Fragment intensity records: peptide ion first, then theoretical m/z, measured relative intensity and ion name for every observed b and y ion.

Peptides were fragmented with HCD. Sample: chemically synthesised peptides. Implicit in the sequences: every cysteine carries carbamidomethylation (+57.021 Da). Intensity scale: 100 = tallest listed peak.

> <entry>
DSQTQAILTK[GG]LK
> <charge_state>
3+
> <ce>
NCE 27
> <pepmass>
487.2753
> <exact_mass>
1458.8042
147.113 | 7 [y1]
203.066 | 10 [b2]
260.197 | 10 [y2]
302.195 | 5 [y4++]
331.125 | 3 [b3]
358.737 | 10 [y5++]
432.173 | 6 [b4]
502.335 | 22 [y3]
560.231 | 9 [b5]
565.351 | 5 [y9++]
603.382 | 80 [y4]
629.380 | 2 [y10++]
631.268 | 42 [b6]
716.466 | 100 [y5]
744.352 | 11 [b7]
829.551 | 12 [y6]
857.436 | 2 [b8]
900.588 | 12 [y7]
1028.646 | 2 [y8]

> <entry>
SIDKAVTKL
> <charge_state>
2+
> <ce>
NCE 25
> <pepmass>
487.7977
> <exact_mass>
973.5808
132.102 | 9 [y1]
201.123 | 45 [b2]
260.197 | 18 [y2]
316.150 | 18 [b3]
361.245 | 18 [y3]
387.740 | 45 [y7++]
422.250 | 27 [b8++]
515.282 | 27 [b5]
531.350 | 27 [y5]
614.351 | 36 [b6]
659.445 | 18 [y6]
715.398 | 55 [b7]
774.472 | 100 [y7]
843.493 | 9 [b8]

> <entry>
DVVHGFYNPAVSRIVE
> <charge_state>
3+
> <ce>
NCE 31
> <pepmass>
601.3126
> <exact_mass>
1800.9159
148.060 | 21 [y1]
215.103 | 5 [b2]
247.129 | 5 [y2]
314.171 | 3 [b3]
409.695 | 3 [b7++]
435.756 | 36 [y8++]
451.230 | 8 [b4]
466.717 | 15 [b8++]
508.251 | 6 [b5]
515.243 | 6 [b9++]
516.314 | 3 [y4]
603.346 | 43 [y5]
655.320 | 20 [b6]
702.414 | 100 [y6]
721.862 | 8 [b13++]
773.452 | 27 [y7]
778.404 | 7 [b14++]
818.383 | 21 [b7]
827.939 | 4 [b15++]
870.504 | 30 [y8]
932.426 | 68 [b8]
984.547 | 2 [y9]
1100.516 | 4 [b10]

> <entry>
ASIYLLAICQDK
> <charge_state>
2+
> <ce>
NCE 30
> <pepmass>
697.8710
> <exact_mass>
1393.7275
147.113 | 4 [y1]
159.076 | 5 [b2]
262.140 | 9 [y2]
272.160 | 25 [b3]
390.198 | 15 [y3]
435.224 | 21 [b4]
548.308 | 10 [b5]
550.229 | 68 [y4]
661.392 | 6 [b6]
663.313 | 52 [y5]
732.429 | 3 [b7]
734.350 | 96 [y6]
847.434 | 100 [y7]
960.518 | 55 [y8]
1123.582 | 39 [y9]
1236.666 | 2 [y10]

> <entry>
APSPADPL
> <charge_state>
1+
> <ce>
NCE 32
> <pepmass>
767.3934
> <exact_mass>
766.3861
169.097 | 20 [b2]
229.155 | 58 [y2]
256.129 | 33 [b3]
344.182 | 28 [y3]
353.182 | 24 [b4]
424.219 | 10 [b5]
512.271 | 59 [y5]
539.246 | 100 [b6]
696.356 | 9 [y7]

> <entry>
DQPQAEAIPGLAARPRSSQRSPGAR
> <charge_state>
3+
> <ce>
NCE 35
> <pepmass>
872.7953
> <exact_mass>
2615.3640
175.119 | 41 [y1]
244.093 | 93 [b2]
341.146 | 10 [b3]
400.230 | 24 [y4]
473.247 | 3 [y9++]
487.262 | 17 [y5]
540.241 | 10 [b5]
599.824 | 10 [y11++]
643.363 | 7 [y6]
669.284 | 7 [b6]
748.911 | 3 [y14++]
771.422 | 7 [y7]
805.453 | 17 [y15++]
833.964 | 7 [y16++]
858.454 | 7 [y8]
882.490 | 100 [y17++]
939.032 | 21 [y18++]
974.551 | 24 [y19++]
1039.072 | 21 [y20++]
1074.591 | 34 [y21++]
1101.587 | 7 [y10]
1138.620 | 7 [y22++]
1187.146 | 17 [y23++]

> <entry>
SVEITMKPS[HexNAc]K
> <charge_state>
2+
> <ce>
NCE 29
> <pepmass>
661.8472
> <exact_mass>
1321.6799
147.113 | 7 [y1]
187.108 | 87 [b2]
316.150 | 100 [b3]
429.234 | 27 [b4]
534.277 | 12 [y3]
789.417 | 12 [b7]
894.460 | 32 [y6]
1136.587 | 16 [y8]

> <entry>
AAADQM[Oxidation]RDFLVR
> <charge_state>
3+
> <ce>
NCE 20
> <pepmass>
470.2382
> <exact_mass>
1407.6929
143.081 | 18 [b2]
214.119 | 2 [b3]
387.271 | 1 [y3]
476.755 | 2 [y7++]
534.340 | 1 [y4]
540.785 | 6 [y8++]
598.298 | 19 [y9++]
633.817 | 100 [y10++]
669.335 | 17 [y11++]

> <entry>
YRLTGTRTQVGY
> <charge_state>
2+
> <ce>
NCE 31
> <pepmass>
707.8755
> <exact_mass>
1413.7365
182.081 | 16 [y1]
239.103 | 15 [y2]
320.172 | 13 [b2]
338.171 | 5 [y3]
424.741 | 11 [b7++]
433.256 | 2 [b3]
475.264 | 8 [b8++]
534.303 | 4 [b4]
539.294 | 8 [b9++]
588.828 | 5 [b10++]
591.325 | 3 [b5]
617.339 | 10 [b11++]
626.344 | 100 [y11++]
692.373 | 4 [b6]
723.378 | 3 [y6]
824.426 | 3 [y7]
881.448 | 11 [y8]
982.495 | 14 [y9]
1095.579 | 33 [y10]

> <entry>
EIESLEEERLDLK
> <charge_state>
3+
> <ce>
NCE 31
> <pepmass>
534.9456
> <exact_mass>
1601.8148
147.113 | 29 [y1]
243.134 | 15 [b2]
260.197 | 100 [y2]
372.177 | 1 [b3]
375.224 | 4 [y3]
387.229 | 6 [y6++]
451.751 | 11 [y7++]
459.209 | 1 [b4]
488.308 | 2 [y4]
516.272 | 40 [y8++]
572.814 | 40 [y9++]
616.330 | 90 [y10++]
644.409 | 4 [y5]
680.851 | 76 [y11++]
737.393 | 4 [y12++]
773.452 | 6 [y6]
902.494 | 15 [y7]
1031.537 | 20 [y8]
1144.621 | 2 [y9]
1231.653 | 1 [y10]

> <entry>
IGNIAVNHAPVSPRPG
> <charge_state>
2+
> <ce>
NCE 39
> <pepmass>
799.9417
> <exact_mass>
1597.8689
171.113 | 16 [b2]
173.092 | 15 [y2]
285.156 | 83 [b3]
398.240 | 8 [b4]
410.227 | 4 [b8++]
426.246 | 18 [y4]
459.251 | 3 [y9++]
469.277 | 6 [b5]
513.278 | 13 [y5]
568.345 | 3 [b6]
601.325 | 2 [y12++]
612.346 | 3 [y6]
709.399 | 100 [y7]
780.436 | 59 [y8]
819.447 | 5 [b8]
890.484 | 3 [b9]
917.495 | 40 [y9]
1031.538 | 50 [y10]
1130.607 | 29 [y11]
1201.644 | 31 [y12]